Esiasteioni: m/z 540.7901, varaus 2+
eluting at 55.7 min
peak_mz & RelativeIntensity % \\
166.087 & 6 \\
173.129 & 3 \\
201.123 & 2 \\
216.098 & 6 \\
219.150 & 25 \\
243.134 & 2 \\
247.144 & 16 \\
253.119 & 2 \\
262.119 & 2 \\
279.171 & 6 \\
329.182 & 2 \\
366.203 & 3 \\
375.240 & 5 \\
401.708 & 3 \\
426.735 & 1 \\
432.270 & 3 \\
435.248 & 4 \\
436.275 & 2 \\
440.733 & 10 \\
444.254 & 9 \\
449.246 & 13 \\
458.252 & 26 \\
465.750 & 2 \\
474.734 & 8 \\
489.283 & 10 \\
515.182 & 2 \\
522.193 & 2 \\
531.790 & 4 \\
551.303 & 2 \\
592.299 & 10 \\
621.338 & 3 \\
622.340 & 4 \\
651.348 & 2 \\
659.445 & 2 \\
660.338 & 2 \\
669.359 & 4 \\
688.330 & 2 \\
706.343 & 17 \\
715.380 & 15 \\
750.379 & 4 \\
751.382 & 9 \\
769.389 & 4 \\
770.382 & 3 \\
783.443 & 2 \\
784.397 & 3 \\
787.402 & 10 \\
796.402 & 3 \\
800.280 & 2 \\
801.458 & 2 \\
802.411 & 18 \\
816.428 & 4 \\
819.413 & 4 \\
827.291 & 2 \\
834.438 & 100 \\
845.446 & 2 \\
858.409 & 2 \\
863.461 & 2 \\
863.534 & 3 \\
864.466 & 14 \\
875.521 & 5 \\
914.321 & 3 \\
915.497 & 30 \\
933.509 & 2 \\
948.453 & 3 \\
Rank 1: FVKNPESLF [99%]
Mods: none; Formula: C52H77N11O14; Calculated monoisotopic mass: 1079.5651 Da; Mass error: +0.5 ppm; Share of listed intensity explained: 68%; Bonds covered: 7 of 8; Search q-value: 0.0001
Peaks accounted for:
166.087	y1
279.171	y2
366.203	y3
592.299	y5
706.343	y6
834.438	y7
933.509	y8
247.144	b2
375.240	b3
489.283	b4
715.380	b6
802.411	b7
401.708	b7^2
915.497	b8
458.252	b8^2
688.330	y6-18
816.428	y7-18
784.397	b7-18
449.246	b8-18^2
219.150	a2
531.790	prec-18^2
173.129	internal SL-28
201.123	internal SL

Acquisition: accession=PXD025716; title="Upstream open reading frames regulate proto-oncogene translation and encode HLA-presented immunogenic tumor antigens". Sample origin: Homo sapiens. Immunopeptidome study searching for HLA class I ligands derived from upstream open reading frames (uORFs) in malignant and benign tissues to find tumor-associated antigens. This deposit holds only benign CD34-enriched hematopoietic progenitor cells from five donors, each measured in 3 to 5 technical replicate injections. Sample conditions: material: CD34-enriched hematopoietic progenitor cells from mobilized blood; clinical group: benign (no hematological malignancy); extract: HLA class I peptides (W6/32 immunoaffinity); method: nano-LC-MS/MS, Orbitrap Fusion Lumos, CID, positive. Protease digestion: not performed. Fragmentation technique: CID.